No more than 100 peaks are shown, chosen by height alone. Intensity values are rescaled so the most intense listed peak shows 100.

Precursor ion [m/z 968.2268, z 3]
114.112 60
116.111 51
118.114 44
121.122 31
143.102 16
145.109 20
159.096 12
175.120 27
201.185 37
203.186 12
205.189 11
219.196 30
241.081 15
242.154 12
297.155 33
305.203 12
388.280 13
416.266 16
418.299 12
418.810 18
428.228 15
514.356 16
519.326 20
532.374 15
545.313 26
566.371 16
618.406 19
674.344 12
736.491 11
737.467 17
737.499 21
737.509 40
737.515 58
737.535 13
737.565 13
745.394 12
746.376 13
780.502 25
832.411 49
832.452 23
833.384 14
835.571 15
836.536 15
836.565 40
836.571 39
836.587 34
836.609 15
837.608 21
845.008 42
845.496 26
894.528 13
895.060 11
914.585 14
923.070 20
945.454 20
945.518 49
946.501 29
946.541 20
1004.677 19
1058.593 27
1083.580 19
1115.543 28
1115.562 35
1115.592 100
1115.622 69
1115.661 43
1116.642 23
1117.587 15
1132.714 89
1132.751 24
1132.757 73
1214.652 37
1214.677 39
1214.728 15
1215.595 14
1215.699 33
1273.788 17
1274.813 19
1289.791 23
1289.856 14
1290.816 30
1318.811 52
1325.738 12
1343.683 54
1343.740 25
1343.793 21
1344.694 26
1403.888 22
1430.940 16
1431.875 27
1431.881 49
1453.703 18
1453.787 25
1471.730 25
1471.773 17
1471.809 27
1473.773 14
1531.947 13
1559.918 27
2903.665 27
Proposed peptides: {"[+304.2054]-K[+304.2054]VPAQWLQEVGILSAEELQR": 0.99}
Calculated monoisotopic mass: 2901.6538 Da
Explained intensity: 40%
Cleavages seen: 17 of 19
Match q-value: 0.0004
From protein: Plectin (PYGM, A0ABI7VTX6)
Observed mass: 2901.659 Da
Order not shown by the fragments: P3-A4, L18-Q19
Fragment ions:
114.112,tag reporter
116.111,tag reporter
118.114,tag reporter
121.122,tag reporter
175.120,y1
297.155,PAQ internal
416.266,y3
428.228,QWL internal
545.313,y4
674.344,y5
737.515,b1
745.394,y6
832.411,y7
836.587,b2
845.008,b9^2
894.528,b10^2
945.518,y8
1004.677,b4
1058.593,y9
1083.580,y19^2
1115.592,y10
1132.714,b5
1214.677,y11
1290.816,a6
1318.811,b6
1343.740,y12
1431.881,b7
1453.787,y13-18
1471.773,y13

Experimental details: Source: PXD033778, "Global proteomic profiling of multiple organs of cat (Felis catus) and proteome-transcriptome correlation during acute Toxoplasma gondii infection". This sample is of Felis catus origin. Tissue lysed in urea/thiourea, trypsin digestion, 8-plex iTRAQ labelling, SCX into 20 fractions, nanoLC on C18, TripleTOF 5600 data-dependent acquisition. Experimental condition: time: 7 days post-infection. Proteins were subjected to digestion with trypsin. MS/MS acquired on TripleTOF 5600.